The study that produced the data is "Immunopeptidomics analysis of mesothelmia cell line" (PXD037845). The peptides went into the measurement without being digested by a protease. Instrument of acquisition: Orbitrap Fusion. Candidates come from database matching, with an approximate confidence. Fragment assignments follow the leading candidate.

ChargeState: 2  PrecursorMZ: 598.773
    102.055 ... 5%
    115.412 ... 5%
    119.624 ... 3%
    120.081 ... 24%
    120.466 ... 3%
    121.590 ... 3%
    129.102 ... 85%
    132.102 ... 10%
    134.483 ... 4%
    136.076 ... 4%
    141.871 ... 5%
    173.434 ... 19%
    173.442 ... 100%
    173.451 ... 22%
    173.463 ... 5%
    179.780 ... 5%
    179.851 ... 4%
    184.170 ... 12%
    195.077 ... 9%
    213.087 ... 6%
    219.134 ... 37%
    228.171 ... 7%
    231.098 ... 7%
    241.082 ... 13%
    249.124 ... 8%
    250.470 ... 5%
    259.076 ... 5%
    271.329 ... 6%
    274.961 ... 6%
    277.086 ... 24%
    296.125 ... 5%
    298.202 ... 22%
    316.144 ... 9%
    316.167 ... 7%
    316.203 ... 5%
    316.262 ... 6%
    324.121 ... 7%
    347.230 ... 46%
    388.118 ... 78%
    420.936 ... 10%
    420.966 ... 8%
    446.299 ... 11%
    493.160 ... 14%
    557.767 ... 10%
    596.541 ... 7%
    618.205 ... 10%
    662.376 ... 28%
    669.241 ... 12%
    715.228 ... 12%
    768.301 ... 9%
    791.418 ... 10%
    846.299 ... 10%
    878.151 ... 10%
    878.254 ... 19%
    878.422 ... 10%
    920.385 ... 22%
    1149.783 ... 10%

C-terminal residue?
L/I = leucine or isoleucine.

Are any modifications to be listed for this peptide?
Yes. Modification list: oxidation on M3.

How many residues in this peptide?
Residue count: 10.

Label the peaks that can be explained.
132.102 (y1), 219.134 (y2), 347.230 (y3), 446.299 (y4), 662.376 (y6), 791.418 (y7), 241.082 (b2-H2O), 388.118 (b3-H2O), 618.205 (b5-H2O), 102.055 (a1), 231.098 (a2), 493.160 (int. M[Oxidation]ETD)

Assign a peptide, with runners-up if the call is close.
EEM[Oxidation]ETDVKSL (prob. 0.99)

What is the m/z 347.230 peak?
Identity of m/z 347.230: y3 - the last 3 residues (KSL), charge 1+.

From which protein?
Cullin-7 (CUL7, Q14999), residues 108 to 117.